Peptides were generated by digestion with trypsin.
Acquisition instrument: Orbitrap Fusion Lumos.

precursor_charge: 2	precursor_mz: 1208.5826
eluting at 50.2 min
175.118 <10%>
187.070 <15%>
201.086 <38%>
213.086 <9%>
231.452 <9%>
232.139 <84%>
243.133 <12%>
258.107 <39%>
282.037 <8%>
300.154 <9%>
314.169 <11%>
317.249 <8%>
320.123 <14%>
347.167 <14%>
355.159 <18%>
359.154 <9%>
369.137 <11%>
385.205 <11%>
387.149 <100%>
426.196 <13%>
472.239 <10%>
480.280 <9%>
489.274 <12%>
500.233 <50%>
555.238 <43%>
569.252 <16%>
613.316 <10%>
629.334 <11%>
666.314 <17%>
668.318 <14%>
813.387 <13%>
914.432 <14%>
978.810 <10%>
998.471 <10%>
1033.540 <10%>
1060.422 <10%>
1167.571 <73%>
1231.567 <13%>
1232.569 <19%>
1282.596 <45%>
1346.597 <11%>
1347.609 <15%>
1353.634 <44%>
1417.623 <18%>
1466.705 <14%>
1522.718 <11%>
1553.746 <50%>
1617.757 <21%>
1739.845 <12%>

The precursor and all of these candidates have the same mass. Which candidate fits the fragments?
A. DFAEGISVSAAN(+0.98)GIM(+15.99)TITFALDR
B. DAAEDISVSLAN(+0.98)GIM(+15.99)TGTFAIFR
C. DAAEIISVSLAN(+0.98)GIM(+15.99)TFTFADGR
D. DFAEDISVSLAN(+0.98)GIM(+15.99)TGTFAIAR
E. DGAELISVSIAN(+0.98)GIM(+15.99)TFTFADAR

C - DAAEIISVSLAN(+0.98)GIM(+15.99)TFTFADGR. Ion matches (b and y): 1 for A, 4 for B, 15 for C, 1 for D and 1 for E.

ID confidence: very strong, 98%
Labelled peaks:
y1: 175.118
b2: 187.070
int. AE: 201.086
y2: 232.139
int. EI: 243.133
b3: 258.107
int. LAN(+0.98): 300.154
int. AEI: 314.169
y3: 347.167
a4: 359.154
b4-H2O: 369.137
int. AAEI: 385.205
b4: 387.149
a5: 472.239
b5: 500.233
b6: 613.316
y6: 666.314
y7: 813.387
y8: 914.432
y11-CH4SO: 1167.571
y11: 1231.567
y11 isotope: 1232.569
y12-CH4SO: 1282.596
y12: 1346.597
y12 isotope: 1347.609
y13-CH4SO: 1353.634
y13: 1417.623
y15-CH4SO: 1553.746
y15: 1617.757
y17-CH4SO: 1739.845